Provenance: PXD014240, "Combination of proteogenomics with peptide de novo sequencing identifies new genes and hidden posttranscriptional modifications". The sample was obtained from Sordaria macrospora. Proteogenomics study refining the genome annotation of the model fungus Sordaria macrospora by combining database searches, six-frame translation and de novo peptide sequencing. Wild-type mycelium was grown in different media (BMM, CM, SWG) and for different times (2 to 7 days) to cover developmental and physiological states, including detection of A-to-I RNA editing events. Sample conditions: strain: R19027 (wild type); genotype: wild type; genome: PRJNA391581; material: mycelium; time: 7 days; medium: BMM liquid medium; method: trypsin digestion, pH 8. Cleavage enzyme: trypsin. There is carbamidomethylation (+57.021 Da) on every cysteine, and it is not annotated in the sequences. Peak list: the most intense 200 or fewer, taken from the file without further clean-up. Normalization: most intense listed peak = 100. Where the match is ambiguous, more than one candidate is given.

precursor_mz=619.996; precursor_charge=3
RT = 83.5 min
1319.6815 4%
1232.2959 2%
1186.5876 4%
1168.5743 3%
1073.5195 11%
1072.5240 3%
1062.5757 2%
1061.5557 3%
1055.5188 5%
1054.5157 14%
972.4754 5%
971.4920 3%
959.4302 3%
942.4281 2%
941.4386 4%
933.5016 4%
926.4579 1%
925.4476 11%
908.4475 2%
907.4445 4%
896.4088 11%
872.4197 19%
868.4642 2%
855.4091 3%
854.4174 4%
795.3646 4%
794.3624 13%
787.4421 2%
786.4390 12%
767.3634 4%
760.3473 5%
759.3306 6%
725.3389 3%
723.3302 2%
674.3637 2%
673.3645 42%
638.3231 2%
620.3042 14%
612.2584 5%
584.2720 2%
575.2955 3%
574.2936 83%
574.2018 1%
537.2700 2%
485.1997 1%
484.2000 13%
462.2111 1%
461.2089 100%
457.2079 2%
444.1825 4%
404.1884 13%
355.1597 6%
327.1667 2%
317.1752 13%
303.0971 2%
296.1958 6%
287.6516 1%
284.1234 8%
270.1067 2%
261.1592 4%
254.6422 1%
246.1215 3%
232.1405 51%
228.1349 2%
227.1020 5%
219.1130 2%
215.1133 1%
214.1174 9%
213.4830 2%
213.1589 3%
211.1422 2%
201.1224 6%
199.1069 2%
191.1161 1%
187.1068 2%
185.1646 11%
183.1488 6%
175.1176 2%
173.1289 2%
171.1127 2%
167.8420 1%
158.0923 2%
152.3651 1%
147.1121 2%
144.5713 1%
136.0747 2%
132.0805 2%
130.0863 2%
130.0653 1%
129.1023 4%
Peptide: LSIPEGAEGAFLVIGGDGR
Confidence: 99%
Mods: none
From protein: Phosphoglucomutase (SMACR_04221, A0A8S8ZTC5)
Species: Sordaria macrospora
Measured neutral mass: 1856.966 Da
Peptide ends: one end was not made by the enzyme
Identified fragments: 158.0923 y1-NH3; 171.1127 internal-IG; 173.1289 a2; 175.1176 y1; 183.1488 internal-IP-CO; 185.1646 internal-LV-CO; 191.1161 internal-AF-CO; 199.1069 internal-PE-CO; 201.1224 b2; 211.1422 internal-IP; 213.1589 internal-LV; 215.1133 y2-NH3; 219.1130 internal-AF; 227.1020 internal-PE; 228.1349 internal-IGG; 232.1405 y2; 261.1592 internal-FL; 284.1234 internal-PEG; 287.6516 y6(2+); 296.1958 b3-H2O; 355.1597 internal-PEGA; 404.1884 y4; 444.1825 y5-NH3; 461.2089 y5; 462.2111 y5+i; 484.2000 internal-PEGAE; 485.1997 internal-PEGAE+i; 574.2936 y6; 575.2955 y6+i; 673.3645 y7; 674.3637 y7+i; 786.4390 y8; 787.4421 y8+i; 854.4174 b9; 907.4445 b10-H2O; 908.4475 b10-H2O+i; 925.4476 b10; 926.4579 b10+i; 933.5016 y9; 1054.5157 b11-H2O; 1055.5188 b11-H2O+i; 1061.5557 y11; 1072.5240 b11